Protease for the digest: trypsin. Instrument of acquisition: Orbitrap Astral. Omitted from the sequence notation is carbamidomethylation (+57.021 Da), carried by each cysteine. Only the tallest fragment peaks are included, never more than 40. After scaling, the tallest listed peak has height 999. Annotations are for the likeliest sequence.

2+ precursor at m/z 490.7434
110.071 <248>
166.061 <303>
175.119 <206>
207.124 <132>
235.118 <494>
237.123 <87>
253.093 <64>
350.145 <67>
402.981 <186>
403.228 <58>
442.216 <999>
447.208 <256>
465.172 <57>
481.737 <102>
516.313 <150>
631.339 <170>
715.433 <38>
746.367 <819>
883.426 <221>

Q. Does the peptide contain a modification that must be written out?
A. No reportable modification.

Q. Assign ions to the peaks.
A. 175.12 (y1), 403.23 (y3), 516.31 (y4), 631.34 (y5), 746.37 (y6), 883.43 (y7), 442.22 (y7(2+)), 235.12 (b2), 350.15 (b3), 465.17 (b4), 207.12 (a2), 481.74 (precursor-H2O(2+)), 253.09 (HD internal), 110.07 (imm(H))

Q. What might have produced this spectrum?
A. PHDDLVER, probability 0.99

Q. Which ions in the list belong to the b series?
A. b2, b3 and b4.

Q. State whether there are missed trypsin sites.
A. There are none.

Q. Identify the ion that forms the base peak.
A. At m/z 442.216 the ion is y7(2+), which denotes the last 7 residues (HDDLVER), charge 2+.

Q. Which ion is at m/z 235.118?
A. The m/z 235.118 peak is b2, meaning the first 2 residues (PH), charge 1+.